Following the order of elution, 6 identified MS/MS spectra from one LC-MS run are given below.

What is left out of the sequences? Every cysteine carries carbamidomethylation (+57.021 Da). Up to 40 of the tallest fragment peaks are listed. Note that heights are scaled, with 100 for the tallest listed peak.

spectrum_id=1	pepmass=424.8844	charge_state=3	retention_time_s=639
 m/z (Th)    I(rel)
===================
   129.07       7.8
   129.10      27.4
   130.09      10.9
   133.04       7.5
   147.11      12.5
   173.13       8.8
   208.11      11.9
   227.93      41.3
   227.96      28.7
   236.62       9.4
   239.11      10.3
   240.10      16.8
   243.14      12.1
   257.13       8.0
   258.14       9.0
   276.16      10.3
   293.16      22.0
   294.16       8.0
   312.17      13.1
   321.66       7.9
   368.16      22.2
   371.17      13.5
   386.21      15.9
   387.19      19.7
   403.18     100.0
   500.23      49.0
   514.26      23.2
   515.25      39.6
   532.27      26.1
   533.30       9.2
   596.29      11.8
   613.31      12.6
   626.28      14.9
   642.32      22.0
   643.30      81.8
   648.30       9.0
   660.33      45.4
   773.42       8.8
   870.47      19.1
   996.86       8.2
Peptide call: NKCPLQQQEK (0.99)
Molecular formula: C52H89N17O18S
Monoisotopic mass: 1271.6292 Da
Order not shown by the fragments: N1-K2
Annotated peaks:
ion	m/z
y1 +K	147.11
y2 +E	276.16
y4 +QQ	532.27
y5 +Q	660.33
y6 +L	773.42
y7 +P	870.47
b2 +NK	243.14
b3 +C	403.18
b4 +P	500.23
b5 +L	613.31
y1-H2O	129.10
y1-NH3	130.09
y2-H2O	258.14
y3-H2O	386.21
y3-NH3	387.19
y4-H2O	514.26
y4-NH3	515.25
y5-H2O	642.32
y5-NH3	643.30
y5-H2O 2+	321.66
b5-NH3	596.29
int(QQ)	257.13
int(CPL)	371.17
immonium C(cam)	133.04

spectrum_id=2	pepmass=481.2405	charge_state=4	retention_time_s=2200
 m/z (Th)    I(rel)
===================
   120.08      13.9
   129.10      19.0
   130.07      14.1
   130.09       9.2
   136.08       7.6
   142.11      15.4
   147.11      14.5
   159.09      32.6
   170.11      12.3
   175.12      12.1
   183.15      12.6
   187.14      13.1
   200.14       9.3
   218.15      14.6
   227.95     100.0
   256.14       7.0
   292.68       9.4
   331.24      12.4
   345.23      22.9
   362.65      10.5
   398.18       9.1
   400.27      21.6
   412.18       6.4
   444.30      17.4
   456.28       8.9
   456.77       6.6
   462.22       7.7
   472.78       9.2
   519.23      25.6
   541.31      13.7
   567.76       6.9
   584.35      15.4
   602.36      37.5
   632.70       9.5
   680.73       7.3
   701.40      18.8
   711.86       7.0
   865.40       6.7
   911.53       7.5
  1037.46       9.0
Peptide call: ASHGHSM(ox)VVDPWGTVVAR (0.90)
Molecular formula: C83H128N26O25S
Monoisotopic mass: 1920.9265 Da
Order not shown by the fragments: A1-M7, V9-D10, G13-T14, V16-A17
Annotated peaks:
ion	m/z
y1 +R	175.12
y3 +VA	345.23
y4 +V	444.30
y6 +GT	602.36
b7 2+	362.65
b8 2+ +V	412.18
b10 +VD	1037.46
b10 2+	519.23
b11 2+ +P	567.76
y6-H2O	584.35
y6-H2O 2+	292.68
b17-H2O 2+	865.40
immonium W	159.09

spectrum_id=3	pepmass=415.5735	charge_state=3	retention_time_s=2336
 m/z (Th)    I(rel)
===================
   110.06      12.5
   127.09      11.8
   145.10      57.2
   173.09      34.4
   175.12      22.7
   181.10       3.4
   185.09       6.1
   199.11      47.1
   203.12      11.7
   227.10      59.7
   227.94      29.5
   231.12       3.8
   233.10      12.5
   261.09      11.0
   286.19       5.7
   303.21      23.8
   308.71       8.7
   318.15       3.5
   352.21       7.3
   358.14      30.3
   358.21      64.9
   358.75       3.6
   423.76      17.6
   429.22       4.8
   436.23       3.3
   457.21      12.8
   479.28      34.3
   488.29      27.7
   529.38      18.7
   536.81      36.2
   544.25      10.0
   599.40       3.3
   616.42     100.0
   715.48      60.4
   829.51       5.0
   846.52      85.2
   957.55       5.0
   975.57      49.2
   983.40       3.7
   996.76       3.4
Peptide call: ATPEMVSLLKR (0.99)
Molecular formula: C54H97N15O16S
Monoisotopic mass: 1243.6958 Da
Order not shown by the fragments: A1-T2
Annotated peaks:
ion	m/z
y1 +R	175.12
y2 +K	303.21
y4 +LL	529.38
y5 +S	616.42
y5 2+	308.71
y6 +V	715.48
y7 +M	846.52
y7 2+	423.76
y8 +E	975.57
y8 2+	488.29
y9 2+ +P	536.81
y9 3+	358.21
b2 +AT	173.09
y2-NH3	286.19
y8-H2O	957.55
y8-H2O 2+	479.28
a2	145.10
int(TP-H2O)	181.10
int(TP)	199.11
int(MV-CO)	203.12
int(PE)	227.10
int(MV)	231.12
int(EM-CO)	233.10
int(EM)	261.09
int(MVS)	318.15
int(PEM)	358.14
int(PEMV)	457.21
int(PEMVS)	544.25

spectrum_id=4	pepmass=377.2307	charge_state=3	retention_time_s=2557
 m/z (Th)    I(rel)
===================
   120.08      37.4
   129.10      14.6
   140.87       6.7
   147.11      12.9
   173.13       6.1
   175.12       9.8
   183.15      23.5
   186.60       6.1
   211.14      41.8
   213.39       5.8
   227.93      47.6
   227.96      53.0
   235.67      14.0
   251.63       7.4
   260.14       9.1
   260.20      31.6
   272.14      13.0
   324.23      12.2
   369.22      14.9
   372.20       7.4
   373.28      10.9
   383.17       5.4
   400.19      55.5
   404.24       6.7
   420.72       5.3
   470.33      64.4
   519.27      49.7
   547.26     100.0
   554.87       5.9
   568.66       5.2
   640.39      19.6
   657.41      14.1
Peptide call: DRQFLPLIK (0.99)
Molecular formula: C53H88N14O13
Monoisotopic mass: 1128.6655 Da
Order not shown by the fragments: D1-R2
Annotated peaks:
ion	m/z
y1 +K	147.11
y2 +I	260.20
y3 +L	373.28
y4 +P	470.33
y4 2+	235.67
b2 +DR	272.14
b3 +Q	400.19
b4 +F	547.26
y1-H2O	129.10
b3-NH3	383.17
a3	372.20
a4	519.27
int(LP-CO)	183.15
int(LP)	211.14
int(LPL)	324.23
immonium F	120.08

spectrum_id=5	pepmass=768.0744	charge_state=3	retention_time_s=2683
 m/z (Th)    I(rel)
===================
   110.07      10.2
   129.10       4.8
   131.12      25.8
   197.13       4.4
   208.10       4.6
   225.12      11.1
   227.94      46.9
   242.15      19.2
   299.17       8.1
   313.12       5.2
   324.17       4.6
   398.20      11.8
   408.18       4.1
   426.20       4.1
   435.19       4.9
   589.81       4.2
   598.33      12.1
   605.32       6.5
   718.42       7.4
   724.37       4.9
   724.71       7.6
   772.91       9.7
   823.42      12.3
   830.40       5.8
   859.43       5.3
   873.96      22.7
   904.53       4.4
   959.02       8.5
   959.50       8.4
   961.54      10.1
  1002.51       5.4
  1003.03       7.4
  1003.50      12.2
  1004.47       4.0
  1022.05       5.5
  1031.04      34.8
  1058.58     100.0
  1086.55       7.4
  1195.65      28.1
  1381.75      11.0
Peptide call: LQGSGITTYSVHPGSVISELTR (0.99)
Molecular formula: C100H164N28O34
Monoisotopic mass: 2301.1965 Da
Order not shown by the fragments: L1-Q2, G5-I6, S10-V11, S15-V16, S18-R22
Annotated peaks:
ion	m/z
y5	605.32
y6 +I	718.42
y8 +SV	904.53
y9 +G	961.54
y10 +P	1058.58
y11 +H	1195.65
y11 2+	598.33
y13 +SV	1381.75
y14 2+ +Y	772.91
y15 2+ +T	823.42
y16 2+ +T	873.96
y18 2+ +GI	959.02
y19 2+ +S	1002.51
y20 2+ +G	1031.04
b2 +LQ	242.15
b3 +G	299.17
y11-NH3 2+	589.81
y21-NH3 2+	1086.55
b2-NH3	225.12
b5-NH3	426.20
int(SVH)	324.17
immonium H	110.07

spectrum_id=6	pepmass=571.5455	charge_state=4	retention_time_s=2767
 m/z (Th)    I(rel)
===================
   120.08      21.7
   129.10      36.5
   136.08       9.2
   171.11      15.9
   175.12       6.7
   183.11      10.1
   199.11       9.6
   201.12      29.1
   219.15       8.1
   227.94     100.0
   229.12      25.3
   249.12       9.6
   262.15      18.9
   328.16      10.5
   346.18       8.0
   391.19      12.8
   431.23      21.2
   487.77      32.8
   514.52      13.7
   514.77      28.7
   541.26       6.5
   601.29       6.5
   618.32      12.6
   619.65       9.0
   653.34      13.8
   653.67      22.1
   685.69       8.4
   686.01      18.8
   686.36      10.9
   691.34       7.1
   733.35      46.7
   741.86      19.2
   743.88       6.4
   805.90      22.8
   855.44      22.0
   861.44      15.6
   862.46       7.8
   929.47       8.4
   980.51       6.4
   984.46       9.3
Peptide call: LDPTFVKTYEDIKDNLESR (0.99)
Molecular formula: C101H159N25O35
Monoisotopic mass: 2282.1430 Da
Order not shown by the fragments: L1-D2, Y9-D11, N15-L16
Annotated peaks:
ion	m/z
y1 +R	175.12
y2 +S	262.15
y3 +E	391.19
y5 +NL	618.32
y6 +D	733.35
y7 +K	861.44
y7 2+	431.23
y8 2+ +I	487.77
y11 2+ +YED	691.34
y12 2+ +T	741.86
y13 2+ +K	805.90
y14 2+ +V	855.44
y15 3+ +F	619.65
y16 3+ +T	653.34
y17 3+ +P	685.69
y17 4+	514.52
b2 +LD	229.12
y5-NH3	601.29
a2	201.12
int(PT-CO)	171.11
int(PT)	199.11
int(TF)	249.12
int(PTF)	346.18
immonium F	120.08
immonium Y	136.08
y16 3+ M+1	653.67

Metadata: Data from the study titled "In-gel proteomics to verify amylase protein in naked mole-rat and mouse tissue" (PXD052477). Species in the dataset: Mus musculus and Heterocephalus glaber. Conditions of this sample: extract: in-gel tryptic digest. The proteins were cleaved with trypsin. Recorded with HCD fragmentation (instrument: Orbitrap Exploris 480).